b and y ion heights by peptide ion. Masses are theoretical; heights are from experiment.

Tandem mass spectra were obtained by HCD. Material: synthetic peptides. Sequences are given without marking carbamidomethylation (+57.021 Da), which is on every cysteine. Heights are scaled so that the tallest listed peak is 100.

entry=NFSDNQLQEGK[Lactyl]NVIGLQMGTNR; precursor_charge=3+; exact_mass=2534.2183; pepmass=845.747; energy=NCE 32
mz	Intensity	label
876.436	100	y8+
447.231	66	y4+
989.520	66	y9+
175.119	65	y1+
1137.561	46	y20++
262.119	32	b2+
349.151	19	b3+
578.271	18	y5+
701.877	16	y12++
1088.588	15	y10+
1202.631	11	y11+
706.330	11	y6+
819.414	11	y7+
289.162	9	y2+
390.210	6	y3+
1459.769	6	y13+
1124.039	4	b20++
1133.486	4	b10+
947.422	4	b8+
915.455	3	b16++
858.939	3	y15++
667.305	3	b11++
1036.531	2	y18++
730.388	2	y13++
819.363	1	b7+

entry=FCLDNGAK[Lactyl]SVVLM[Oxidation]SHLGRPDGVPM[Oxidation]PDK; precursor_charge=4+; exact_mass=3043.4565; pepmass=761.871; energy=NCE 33
mz	Intensity	label
761.378	100	y14++
1034.022	79	y19++
940.971	60	y17++
891.437	55	y16++
359.193	50	y3+
147.113	37	y1+
990.506	36	y18++
1134.080	35	y20++
603.281	34	y5+
756.389	30	y20+++
759.371	23	y7+
834.895	21	y15++
913.126	15	y25+++
971.450	15	y9+
592.790	15	y11++
689.684	15	y19+++
649.332	14	y12++
1198.109	11	y22++
837.089	11	y23+++
594.627	9	y16+++
799.075	9	y22+++
717.862	8	y13++
702.349	8	y6+
1184.573	8	y11+
660.673	6	y18+++
533.237	6	b9++
627.650	5	y17+++

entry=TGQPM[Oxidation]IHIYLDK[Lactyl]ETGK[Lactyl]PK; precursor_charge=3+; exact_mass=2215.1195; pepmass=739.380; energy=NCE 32
mz	Intensity	label
965.503	100	y15++
159.076	89	b2+
147.113	78	y1+
244.166	68	y2+
602.351	51	y5+
731.393	50	y6+
287.135	42	b3+
643.316	29	b11++
931.509	21	y7+
501.303	20	y4+
1322.684	19	y10+
580.314	16	y9++
251.155	15	y4++
1435.768	15	y11+
531.223	14	b5+
1159.620	10	y9+
444.282	9	y3+
1572.827	6	y12+
894.450	6	b8+
1057.514	3	b9+
366.200	3	y6++
1285.625	3	b11+
1685.911	2	y13+
661.846	2	y10++

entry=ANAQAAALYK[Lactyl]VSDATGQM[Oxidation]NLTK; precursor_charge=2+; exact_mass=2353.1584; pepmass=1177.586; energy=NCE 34
mz	Intensity	label
1181.547	100	y11+
186.087	79	b2+
257.124	73	b3+
1280.615	65	y12+
979.488	60	y9+
807.403	51	y7+
456.220	47	b5+
622.323	47	y5+
908.451	44	y8+
1094.515	40	y10+
527.257	39	b6+
385.183	39	b4+
1480.731	39	y13+
1643.795	34	y14+
475.287	31	y4+
598.294	28	b7+
711.378	27	b8+
248.160	25	y2+
147.113	15	y1+
361.245	15	y3+
1827.916	13	y16+
750.381	13	y6+
874.442	11	b9+